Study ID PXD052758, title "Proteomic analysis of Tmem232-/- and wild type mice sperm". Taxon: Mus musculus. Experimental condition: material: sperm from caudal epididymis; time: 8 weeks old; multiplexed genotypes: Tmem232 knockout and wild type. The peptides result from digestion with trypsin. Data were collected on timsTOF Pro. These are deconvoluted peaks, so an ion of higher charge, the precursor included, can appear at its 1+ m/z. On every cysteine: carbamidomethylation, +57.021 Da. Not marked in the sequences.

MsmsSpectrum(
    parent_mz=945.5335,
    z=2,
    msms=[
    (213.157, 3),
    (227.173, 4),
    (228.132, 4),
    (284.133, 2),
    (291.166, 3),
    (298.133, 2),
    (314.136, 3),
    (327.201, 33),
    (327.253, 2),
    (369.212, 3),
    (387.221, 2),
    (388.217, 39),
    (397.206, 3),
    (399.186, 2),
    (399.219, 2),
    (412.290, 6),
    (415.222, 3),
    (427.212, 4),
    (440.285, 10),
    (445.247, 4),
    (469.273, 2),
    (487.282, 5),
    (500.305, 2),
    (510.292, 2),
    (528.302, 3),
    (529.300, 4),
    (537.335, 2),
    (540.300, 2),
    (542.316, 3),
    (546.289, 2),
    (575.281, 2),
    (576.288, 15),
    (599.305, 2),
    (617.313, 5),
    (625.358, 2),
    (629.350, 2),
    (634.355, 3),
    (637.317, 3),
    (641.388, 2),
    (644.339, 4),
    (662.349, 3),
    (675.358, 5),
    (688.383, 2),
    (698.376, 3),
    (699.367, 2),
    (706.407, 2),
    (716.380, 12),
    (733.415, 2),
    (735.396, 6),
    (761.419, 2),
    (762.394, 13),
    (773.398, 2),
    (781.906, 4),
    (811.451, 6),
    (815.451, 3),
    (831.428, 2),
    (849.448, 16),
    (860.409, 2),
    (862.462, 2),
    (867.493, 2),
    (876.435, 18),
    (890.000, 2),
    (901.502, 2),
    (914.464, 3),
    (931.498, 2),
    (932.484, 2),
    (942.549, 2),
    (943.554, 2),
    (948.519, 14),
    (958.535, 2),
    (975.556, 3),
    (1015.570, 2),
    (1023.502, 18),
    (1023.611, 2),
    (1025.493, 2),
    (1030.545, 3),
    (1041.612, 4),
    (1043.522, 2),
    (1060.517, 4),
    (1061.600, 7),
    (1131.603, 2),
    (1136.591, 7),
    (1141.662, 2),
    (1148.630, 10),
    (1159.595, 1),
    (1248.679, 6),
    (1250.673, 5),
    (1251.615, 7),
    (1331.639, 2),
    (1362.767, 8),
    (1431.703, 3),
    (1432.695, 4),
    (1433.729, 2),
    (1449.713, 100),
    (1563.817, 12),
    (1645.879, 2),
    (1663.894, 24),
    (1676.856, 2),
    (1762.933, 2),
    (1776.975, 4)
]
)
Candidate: ILVN[Deamidated]SITSLVNTFVPSGK
ID confidence: 0.75
Observed mass: 1889.052 Da
Interpreted peaks:
227.173  b2
291.166  y3
327.201  int(LVN)
388.217  y4
445.247  int(TFVP)
469.273  y5-18
487.282  y5
500.305  a5
510.292  b5-18
528.302  b5
634.355  y6
641.388  b6
735.396  y7
811.451  b8-18
831.428  y8-18
849.448  y8
931.498  y9-17
942.549  b9
943.554  b9 M+1
948.519  y9
1023.611  b10-18
1041.612  b10
1061.600  y10
1131.603  y11-17
1148.630  y11
1362.767  y13
1645.879  y16-18
1663.894  y16
1776.975  y17